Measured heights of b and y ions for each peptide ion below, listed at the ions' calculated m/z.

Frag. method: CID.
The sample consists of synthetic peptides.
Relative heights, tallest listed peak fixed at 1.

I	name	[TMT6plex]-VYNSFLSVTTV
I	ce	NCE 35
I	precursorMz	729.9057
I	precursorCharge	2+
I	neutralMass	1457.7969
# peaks
[320.1816 0.33] "y3"
[506.2820 0.17] "y5"
[606.3448 0.08] "b3"
[619.3661 0.08] "y6"
[693.3769 0.25] "b4"
[840.4453 0.17] "b5"
[953.5294 0.50] "b6"
[1040.5614 0.17] "b7"
[1139.6299 1.00] "b8"
[1240.6775 0.33] "b9"

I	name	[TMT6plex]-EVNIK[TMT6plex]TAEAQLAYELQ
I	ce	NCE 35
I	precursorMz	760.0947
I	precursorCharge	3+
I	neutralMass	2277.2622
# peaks
[260.1605 0.05] "y2"
[389.2031 0.05] "y3"
[458.2812 0.01] "b2"
[521.8367 0.04] "b5 2+"
[552.2664 0.10] "y4"
[572.3242 0.02] "b3"
[607.8791 0.09] "b7 2+"
[623.3035 0.09] "y5"
[672.4004 0.14] "b8 2+"
[685.4082 0.02] "b4"
[707.9189 0.10] "b9 2+"
[736.3876 0.07] "y6"
[771.9482 0.23] "b10 2+"
[828.4902 0.42] "b11 2+"
[864.4462 0.89] "y7"
[911.0014 0.03] "y14 2+"
[935.4833 0.04] "y8"
[945.5405 0.68] "b13 2+"
[960.5356 0.05] "y15 2+"
[1010.0618 0.94] "b14 2+"
[1064.5259 0.02] "y9"
[1066.6038 1.00] "b15 2+"

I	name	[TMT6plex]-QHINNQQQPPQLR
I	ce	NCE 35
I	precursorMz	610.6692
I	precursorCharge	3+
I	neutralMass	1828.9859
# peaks
[175.1190 0.02] "y1"
[248.1475 0.02] "b2 2+"
[257.1608 0.04] "y4 2+"
[288.2030 0.04] "y2"
[304.6895 0.04] "b3 2+"
[305.6872 0.15] "y5 2+"
[358.2288 0.08] "b1"
[361.7110 0.16] "b4 2+"
[369.7165 0.01] "y6 2+"
[416.2616 0.05] "y3"
[418.7325 0.20] "b5 2+"
[433.7458 0.01] "y7 2+"
[482.7617 0.40] "b6 2+"
[495.2877 0.43] "b2"
[497.7751 0.02] "y8 2+"
[513.3143 0.20] "y4"
[546.7910 1.00] "b7 2+"
[554.7965 0.20] "y9 2+"
[610.3671 0.02] "y5"
[659.3467 0.06] "b9 2+"
[668.3600 0.08] "y11 2+"
[707.8730 0.01] "b10 2+"
[722.4147 0.17] "b4"
[738.4257 0.43] "y6"
[771.9023 0.05] "b11 2+"
[828.4444 0.11] "b12 2+"
[836.4576 0.11] "b5"
[866.4843 0.23] "y7"
[964.5162 0.08] "b6"
[994.5428 0.04] "y8"
[1092.5748 0.03] "b7"
[1108.5858 0.03] "y9"
[1220.6333 0.05] "b8"
[1222.6287 0.02] "y10"

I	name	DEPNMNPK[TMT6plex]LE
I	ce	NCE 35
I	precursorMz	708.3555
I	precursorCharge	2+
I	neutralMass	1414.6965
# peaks
[245.0768 0.24] "b2"
[342.1296 0.86] "b3"
[415.2527 0.05] "y5 2+"
[480.7729 0.16] "y6 2+"
[537.7944 0.05] "y7 2+"
[578.2869 0.20] "b8 2+"
[586.3207 0.30] "y8 2+"
[587.2130 0.09] "b5"
[618.4024 0.08] "y3"
[634.8290 0.42] "b9 2+"
[650.8420 0.07] "y9 2+"
[701.2559 0.02] "b6"
[798.3087 0.02] "b7"
[829.4981 0.08] "y5"
[960.5386 0.03] "y6"
[1074.5815 1.00] "y7"
[1155.5665 0.04] "b8"
[1171.6343 0.03] "y8"

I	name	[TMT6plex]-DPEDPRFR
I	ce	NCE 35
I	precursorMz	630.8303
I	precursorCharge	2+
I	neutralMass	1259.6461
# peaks
[288.1743 0.05] "y4 2+"
[322.1874 0.01] "y2"
[345.1971 0.27] "b1"
[345.6877 0.03] "y5 2+"
[458.7354 0.15] "y7 2+"
[571.2925 0.07] "b3"
[575.3412 0.78] "y4"
[686.3195 1.00] "b4"
[690.3682 0.05] "y5"
[916.4636 0.21] "y7"

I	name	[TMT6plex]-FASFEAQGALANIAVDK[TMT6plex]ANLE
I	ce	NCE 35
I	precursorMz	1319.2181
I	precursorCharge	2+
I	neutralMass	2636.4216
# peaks
[377.2386 0.02] "b1"
[448.2757 0.02] "b2"
[535.3077 0.12] "b3"
[658.3746 0.06] "y10 2+"
[682.3762 0.10] "b4"
[693.8931 0.04] "y11 2+"
[785.9537 0.10] "y13 2+"
[803.4824 0.67] "y5"
[811.4188 0.19] "b5"
[882.4559 0.27] "b6"
[918.5094 0.25] "y6"
[1010.5145 0.23] "b7"
[1017.5778 0.19] "y7"
[1067.5359 0.12] "b8"
[1088.6149 0.67] "y8"
[1095.5839 0.02] "y19 2+"
[1096.6094 0.29] "b17 2+"
[1131.1024 0.35] "y20 2+"
[1132.1279 0.60] "b18 2+"
[1138.5730 0.48] "b9"
[1189.1494 0.83] "b19 2+"
[1201.6990 0.15] "y9"
[1245.6915 1.00] "b20 2+"
[1251.6571 0.31] "b10"
[1386.7791 0.27] "y11"
[1436.7372 0.12] "b12"
[1499.8630 0.08] "y12"
[1549.8212 0.25] "b13"
[1570.9001 0.04] "y13"
[1620.8583 0.04] "b14"
[1627.9216 0.29] "y14"
[1719.9268 0.17] "b15"
[1755.9802 0.08] "y15"
[1827.0173 0.04] "y16"
[1834.9537 0.23] "b16"
[1956.0599 0.02] "y17"

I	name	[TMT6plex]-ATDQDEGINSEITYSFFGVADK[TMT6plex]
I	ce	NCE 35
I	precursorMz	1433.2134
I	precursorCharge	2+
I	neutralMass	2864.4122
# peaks
[491.3027 0.11] "y2"
[517.2819 0.51] "b3"
[562.3398 0.23] "y3"
[645.3405 0.10] "b4"
[661.4082 0.05] "y4"
[718.4297 0.26] "y5"
[760.3675 1.00] "b5"
[803.4218 0.04] "y12 2+"
[846.9377 0.02] "y13 2+"
[865.4981 0.30] "y6"
[889.4100 0.31] "b6"
[903.9592 0.04] "y14 2+"
[946.4315 0.30] "b7"
[960.5012 0.04] "y15 2+"
[1012.5665 0.31] "y7"
[1053.5333 0.03] "y17 2+"
[1059.5156 0.37] "b8"
[1099.5985 0.73] "y8"
[1111.0468 0.03] "y18 2+"
[1173.5585 0.32] "b9"
[1175.0760 0.21] "y19 2+"
[1232.5895 0.10] "y20 2+"
[1260.5906 0.12] "b10"
[1262.6619 0.36] "y9"
[1283.1134 0.03] "y21 2+"
[1363.7096 0.60] "y10"
[1389.6332 0.55] "b11"
[1476.7936 0.25] "y11"
[1502.7172 0.49] "b12"
[1603.7649 0.13] "b13"
[1605.8362 0.15] "y12"
[1692.8682 0.15] "y13"
[1766.8282 0.18] "b14"
[1806.9111 0.23] "y14"
[1853.8602 0.09] "b15"
[1919.9952 0.05] "y15"
[1977.0167 0.14] "y16"

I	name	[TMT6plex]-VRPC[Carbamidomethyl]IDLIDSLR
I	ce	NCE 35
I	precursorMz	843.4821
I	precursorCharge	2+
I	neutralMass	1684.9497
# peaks
[288.2030 0.02] "y2"
[329.2386 0.05] "b1"
[375.2350 0.57] "y3"
[485.3397 0.19] "b2"
[490.2620 0.03] "y4"
[542.3127 0.04] "b7 2+"
[598.8548 0.04] "b8 2+"
[601.3159 0.01] "y10 2+"
[603.3461 0.02] "y5"
[656.3682 0.19] "b9 2+"
[679.3665 0.04] "y11 2+"
[699.8843 0.14] "b10 2+"
[716.4301 0.96] "y6"
[742.4232 0.05] "b4"
[756.4263 0.10] "b11 2+"
[831.4570 0.07] "y7"
[855.5072 0.03] "b5"
[944.5411 0.03] "y8"
[970.5342 1.00] "b6"
[1083.6182 0.05] "b7"
[1196.7023 0.06] "b8"
[1201.6245 0.24] "y10"
[1311.7292 0.74] "b9"
[1357.7256 0.01] "y11"
[1398.7612 0.03] "b10"
[1511.8453 0.09] "b11"

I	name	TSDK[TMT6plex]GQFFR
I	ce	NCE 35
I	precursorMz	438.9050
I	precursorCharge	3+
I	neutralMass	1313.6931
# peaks
[175.1190 0.07] "y1"
[189.0870 0.12] "b2"
[299.1608 0.03] "y4 2+"
[304.1139 0.05] "b3"
[322.1874 0.21] "y2"
[327.6715 0.03] "y5 2+"
[331.1895 0.39] "b4 2+"
[359.7003 0.07] "b5 2+"
[423.7296 0.38] "b6 2+"
[469.2558 0.31] "y3"
[497.2638 0.07] "b7 2+"
[506.3005 0.26] "y6 2+"
[563.8140 1.00] "y7 2+"
[570.7980 0.05] "b8 2+"
[597.3143 0.10] "y4"
[607.3300 0.15] "y8 2+"
[654.3358 0.28] "y5"
[661.3718 0.02] "b4"
[718.3933 0.02] "b5"